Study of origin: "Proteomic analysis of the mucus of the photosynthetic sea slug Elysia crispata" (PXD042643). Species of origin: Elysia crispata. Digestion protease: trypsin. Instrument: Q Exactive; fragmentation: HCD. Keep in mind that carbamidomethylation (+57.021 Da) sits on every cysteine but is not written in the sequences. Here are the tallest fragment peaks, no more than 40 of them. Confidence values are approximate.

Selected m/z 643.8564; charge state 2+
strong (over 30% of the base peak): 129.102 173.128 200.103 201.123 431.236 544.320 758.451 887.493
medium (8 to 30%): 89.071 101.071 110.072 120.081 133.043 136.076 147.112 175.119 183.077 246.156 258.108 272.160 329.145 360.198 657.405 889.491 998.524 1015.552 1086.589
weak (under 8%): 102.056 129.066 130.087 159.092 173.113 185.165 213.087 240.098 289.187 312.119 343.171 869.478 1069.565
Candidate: SLAQETILANAR [firm, 99%]
Mods: none; Elemental formula: C54H95N17O19; Explained intensity: 77%; Protein's organism: Elysia crispata; Observed mass: 1285.698 Da
Assignments:
m/z 175.12: y1
m/z 246.16: y2
m/z 360.20: y3
m/z 431.24: y4
m/z 544.32: y5
m/z 657.41: y6
m/z 758.45: y7
m/z 887.49: y8
m/z 1015.55: y9
m/z 1086.59: y10
m/z 201.12: b2
m/z 272.16: b3
m/z 343.17: y3-17
m/z 869.48: y8-18
m/z 998.52: y9-17
m/z 1069.57: y10-17
m/z 173.13: a2
m/z 200.10: int AQ
m/z 240.10: int QE-18
m/z 258.11: int QE
m/z 329.15: int AQE
m/z 101.07: Q immonium
m/z 102.06: E immonium